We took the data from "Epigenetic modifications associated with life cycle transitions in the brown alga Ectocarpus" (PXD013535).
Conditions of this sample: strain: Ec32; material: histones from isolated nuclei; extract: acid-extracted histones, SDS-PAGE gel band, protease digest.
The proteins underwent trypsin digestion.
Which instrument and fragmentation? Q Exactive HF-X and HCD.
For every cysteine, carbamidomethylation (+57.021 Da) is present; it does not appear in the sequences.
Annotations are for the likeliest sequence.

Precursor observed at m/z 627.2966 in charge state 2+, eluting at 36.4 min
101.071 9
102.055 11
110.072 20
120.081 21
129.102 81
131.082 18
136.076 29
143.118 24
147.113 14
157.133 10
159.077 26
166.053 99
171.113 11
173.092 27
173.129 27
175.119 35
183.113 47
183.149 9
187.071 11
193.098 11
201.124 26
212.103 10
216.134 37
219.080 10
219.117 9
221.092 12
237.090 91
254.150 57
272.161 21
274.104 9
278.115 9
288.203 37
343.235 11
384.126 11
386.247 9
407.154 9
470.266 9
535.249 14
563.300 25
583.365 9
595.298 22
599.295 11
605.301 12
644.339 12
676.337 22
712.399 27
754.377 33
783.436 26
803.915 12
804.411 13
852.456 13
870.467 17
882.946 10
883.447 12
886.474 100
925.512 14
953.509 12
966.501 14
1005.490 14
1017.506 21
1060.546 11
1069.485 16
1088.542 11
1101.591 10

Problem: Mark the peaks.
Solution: 166.053 [y1], 237.090 [y2], 384.126 [y3], 712.399 [b6], 783.436 [b7], 870.467 [b8], 1017.506 [b9], 1088.542 [b10], 173.092 [y2-CH4SO], 219.080 [y2-H2O], 852.456 [b8-H2O], 953.509 [b9-CH4SO], 157.133 [a2], 1060.546 [a10], 595.298 [prec-CH4SO²⁺], 102.055 [imm. E]

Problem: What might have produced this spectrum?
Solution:
1. ALRELEASM(+15.99)AM(+15.99) (prob. 0.99)

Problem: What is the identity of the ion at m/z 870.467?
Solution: The peak at m/z 870.467 is assigned to b8, which represents the first 8 residues (ALRELEAS), charge 1+.

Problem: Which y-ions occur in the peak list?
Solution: y1, y2 and y3.